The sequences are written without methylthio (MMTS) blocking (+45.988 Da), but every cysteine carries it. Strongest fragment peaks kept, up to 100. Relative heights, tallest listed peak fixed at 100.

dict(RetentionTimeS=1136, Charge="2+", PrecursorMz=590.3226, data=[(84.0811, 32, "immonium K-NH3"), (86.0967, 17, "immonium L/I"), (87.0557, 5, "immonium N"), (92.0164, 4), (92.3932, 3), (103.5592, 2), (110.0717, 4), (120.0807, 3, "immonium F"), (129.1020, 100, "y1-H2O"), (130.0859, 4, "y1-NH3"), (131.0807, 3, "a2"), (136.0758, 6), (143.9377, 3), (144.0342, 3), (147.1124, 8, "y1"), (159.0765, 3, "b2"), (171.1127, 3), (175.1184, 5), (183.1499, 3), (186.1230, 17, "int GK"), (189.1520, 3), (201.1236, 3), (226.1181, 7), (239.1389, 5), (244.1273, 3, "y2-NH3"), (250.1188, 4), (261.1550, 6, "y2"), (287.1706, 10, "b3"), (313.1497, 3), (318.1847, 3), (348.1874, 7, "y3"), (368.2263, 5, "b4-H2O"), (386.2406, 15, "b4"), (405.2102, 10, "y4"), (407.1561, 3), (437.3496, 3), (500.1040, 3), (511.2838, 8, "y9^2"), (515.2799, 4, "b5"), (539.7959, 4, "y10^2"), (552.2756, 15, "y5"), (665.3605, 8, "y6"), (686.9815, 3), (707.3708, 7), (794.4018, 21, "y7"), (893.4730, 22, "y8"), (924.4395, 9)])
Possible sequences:
* TGKVEIFGSNK (0.99)
Calculated mass: 1178.6295 Da
Residues the ladder does not order: none

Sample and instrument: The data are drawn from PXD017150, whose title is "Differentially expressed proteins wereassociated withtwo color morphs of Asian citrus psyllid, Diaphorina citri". This sample is of Diaphorina citri origin. The study compares protein profiles of blue and non-blue (gray and yellow) color morphs of the Asian citrus psyllid, which differ in flight capacity and in how efficiently they transmit the Huanglongbing-associated bacterium. It also asks how infection with that bacterium changes the abundance of immunity-related proteins in each morph. Whole psyllids cryoground, TCA/acetone precipitation, urea/TEAB resuspension, DTT reduction, MMTS alkylation, trypsin digestion, MCX SPE cleanup; LC-MS/MS on a Q Exactive. The peptides result from digestion with trypsin. MS used: Q Exactive.